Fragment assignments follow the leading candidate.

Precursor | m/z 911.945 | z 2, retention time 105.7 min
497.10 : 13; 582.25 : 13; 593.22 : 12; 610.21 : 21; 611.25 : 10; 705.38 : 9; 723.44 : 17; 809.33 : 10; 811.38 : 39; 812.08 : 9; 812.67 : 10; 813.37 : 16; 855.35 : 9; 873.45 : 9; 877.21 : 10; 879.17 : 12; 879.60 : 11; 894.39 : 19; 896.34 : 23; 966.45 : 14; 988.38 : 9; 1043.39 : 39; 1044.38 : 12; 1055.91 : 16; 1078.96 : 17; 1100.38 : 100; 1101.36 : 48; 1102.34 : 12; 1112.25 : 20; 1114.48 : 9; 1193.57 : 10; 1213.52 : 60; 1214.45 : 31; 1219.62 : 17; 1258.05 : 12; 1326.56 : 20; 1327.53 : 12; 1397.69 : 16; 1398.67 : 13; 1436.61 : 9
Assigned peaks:
809.33 → y7
896.34 → y8 +S
1043.39 → y9 +F
1100.38 → y10 +G
1213.52 → y11 +I
1326.56 → y12 +I
1397.69 → y13 +A
813.37 → y15++ +LN
497.10 → b5
610.21 → b6 +I
723.44 → b7 +I
593.22 → b6-NH3
705.38 → b7-H2O
582.25 → a6
611.25 → b6 iso1
1044.38 → y9 iso1
1101.36 → y10 iso1
1214.45 → y11 iso1
1327.53 → y12 iso1
1398.67 → y13 iso1
Matches:
#1 TPLNAIIGFSDMMAGER, 0.99
Elemental formula: C78H127N21O25S2
Theoretical neutral mass: 1821.8753 Da
Share of listed intensity explained: 64%
Backbone bonds with an ion: 8 of 16
Order not fixed by the main ion series: T1-P2, L3-N4, D11-R17

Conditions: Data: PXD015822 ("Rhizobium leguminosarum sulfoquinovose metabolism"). The sample derives from Rhizobium cf. leguminosarum. Experimental condition: material: whole cell lysate; treatment: sulfoquinovose. Digestion enzyme: trypsin. Acquisition details: instrument LTQ Orbitrap Elite, fragmentation CID. Low-resolution MS/MS; allow 0.5 m/z on fragment masses.